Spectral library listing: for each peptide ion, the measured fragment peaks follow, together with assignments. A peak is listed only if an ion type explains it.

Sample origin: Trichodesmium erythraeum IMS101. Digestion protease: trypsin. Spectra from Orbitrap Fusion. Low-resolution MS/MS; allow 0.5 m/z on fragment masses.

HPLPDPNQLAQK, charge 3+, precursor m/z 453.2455
129.1 39 y1-H2O
147.1 53 y1
175.1 51 b3²⁺
235.1 62 b2
258.1 26 y2-NH3
329.1 21 b6²⁺ or y3-NH3
330.1 100 b3-H2O
346.2 65 y3
348.1 69 b3
399.6 26 y7²⁺
445.2 22 b4
459.2 20 y4
542.3 80 b10²⁺ or b5-H2O
560.2 65 b5
562.2 22 y10²⁺
587.2 20 y5
657.3 23 b6
Chance of being right: 0.99